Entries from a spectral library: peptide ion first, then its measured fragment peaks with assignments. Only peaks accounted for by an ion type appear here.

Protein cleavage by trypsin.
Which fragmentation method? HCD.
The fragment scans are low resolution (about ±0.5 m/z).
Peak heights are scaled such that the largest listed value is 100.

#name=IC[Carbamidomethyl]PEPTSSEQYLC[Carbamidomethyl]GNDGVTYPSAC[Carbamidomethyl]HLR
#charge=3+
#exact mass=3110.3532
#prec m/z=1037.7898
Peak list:
* 157.1 / 8 <y1-H2O+>
* 175.1 / 8 <y1+>
* 246.1 / 11 <a2+>
* 257.0 / 11 <b2-NH3+>
* 274.1 / 26 <b2+>
* 288.1 / 4 <y2+>
* 420.7 / 11 <y7++>
* 425.2 / 9 <y3+>
* 502.2 / 7 <y8++>
* 585.2 / 8 <y4+>
* 656.3 / 7 <y5+>
* 743.4 / 11 <y6+>
* 744.3 / 4 <y6+ isotope>
* 823.4 / 8 <y7-NH3+>
* 840.4 / 100 <y7+>
* 841.4 / 43 <y7+ isotope>
* 1001.3 / 4 <b9+>
* 1003.4 / 26 <y8+>
* 1087.4 / 4 <y9-NH3+>
* 1104.5 / 48 <y9+>
* 1105.5 / 31 <y9+ isotope>
* 1203.4 / 6 <y10+>
* 1260.5 / 23 <y11+>
* 1261.5 / 17 <y11+ isotope>
* 1307.0 / 10 <y23++>
* 1375.5 / 6 <y12+>
* 1489.6 / 4 <y13+>
* 1546.6 / 10 <y14+>
* 1547.5 / 10 <b13-H2O+>
* 1706.7 / 9 <y15+>
* 1707.6 / 10 <y15+ isotope>
* 1819.6 / 5 <y16+>
* 1820.7 / 5 <y16+ isotope>
Confidence: 0.99

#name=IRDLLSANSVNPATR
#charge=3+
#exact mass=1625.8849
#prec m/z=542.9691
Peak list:
* 157.0 / 5 <y1-H2O+>
* 175.1 / 16 <y1+>
* 222.6 / 8 <y4++>
* 253.1 / 5 <b2-NH3+>
* 270.1 / 5 <b2+>
* 276.0 / 5 <y2+>
* 347.1 / 8 <y3+>
* 385.2 / 16 <b3+ or b7++>
* 427.1 / 11 <y4-NH3+>
* 444.2 / 77 <y4+>
* 445.2 / 5 <y4+ isotope>
* 498.2 / 19 <b4+>
* 558.3 / 100 <y5+>
* 559.3 / 19 <y5+ isotope>
* 583.3 / 11 <a5+ or b11-H2O++>
* 611.3 / 18 <b5+>
* 657.3 / 28 <y6+>
* 658.3 / 10 <y6+ isotope>
* 680.3 / 15 <b6-H2O+>
* 698.4 / 20 <b6+>
* 699.4 / 10 <b6+ isotope>
* 744.3 / 20 <y7+>
* 745.4 / 9 <y7+ isotope>
* 769.4 / 29 <b7+>
* 858.4 / 14 <y8+>
* 859.4 / 5 <y8+ isotope>
* 883.4 / 17 <b8+>
* 952.5 / 29 <b9-H2O+>
* 953.5 / 14 <b9-H2O+ isotope>
* 970.5 / 17 <b9+>
* 971.5 / 7 <b9+ isotope>
Confidence: 0.99

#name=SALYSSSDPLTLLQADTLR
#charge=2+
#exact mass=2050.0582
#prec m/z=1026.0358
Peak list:
* 159.1 / 8 <b2+>
* 175.1 / 15 <y1+>
* 254.2 / 4 <b3-H2O+>
* 272.1 / 17 <b3+>
* 389.2 / 16 <y3+>
* 407.1 / 6 <a4+>
* 417.1 / 4 <b4-H2O+>
* 435.1 / 5 <b4+>
* 522.1 / 10 <b5+>
* 575.2 / 13 <y5+>
* 686.4 / 4 <y6-NH3+>
* 703.4 / 19 <y6+>
* 816.4 / 22 <y7+>
* 817.3 / 4 <y7+ isotope>
* 929.5 / 14 <y8+>
* 930.5 / 5 <y8+ isotope>
* 1030.5 / 24 <y9+>
* 1031.6 / 6 <y9+ isotope>
* 1143.7 / 9 <y10+>
* 1222.7 / 5 <y11-H2O+>
* 1240.7 / 100 <y11+>
* 1241.6 / 45 <y11+ isotope>
* 1355.7 / 20 <y12+>
* 1356.7 / 6 <y12+ isotope>
* 1442.7 / 14 <y13+>
* 1443.7 / 6 <y13+ isotope>
* 1529.7 / 14 <y14+>
* 1616.7 / 22 <y15+>
* 1617.8 / 12 <y15+ isotope>
Confidence: 0.99

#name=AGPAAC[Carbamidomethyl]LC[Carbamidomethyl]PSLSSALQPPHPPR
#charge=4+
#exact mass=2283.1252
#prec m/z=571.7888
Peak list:
* 157.1 / 20 <y1-H2O+>
* 175.1 / 8 <y1+>
* 185.1 / 9 <y3++ or b5++>
* 226.1 / 9 <b3+>
* 254.0 / 12 <y2-H2O+ or y4++>
* 272.1 / 7 <y2+>
* 297.1 / 14 <b4+>
* 302.2 / 7 <y5++>
* 350.7 / 30 <y6++>
* 352.2 / 10 <y3-NH3+>
* 368.1 / 10 <b5+>
* 369.2 / 43 <y3+>
* 434.0 / 8 <y12+++>
* 506.3 / 12 <y4+>
* 528.1 / 10 <b6+>
* 603.3 / 19 <y5+>
* 700.3 / 100 <y6+>
* 801.3 / 16 <b8+>
* 802.3 / 6 <b8+ isotope>
* 811.3 / 7 <y7-NH3+>
* 828.4 / 19 <y7+>
* 829.4 / 10 <y7+ isotope>
* 941.5 / 10 <y8+>
* 1012.4 / 8 <y9+>
* 1098.4 / 6 <b11+>
* 1186.6 / 14 <y11+>
* 1299.6 / 6 <y12+>
Confidence: 0.99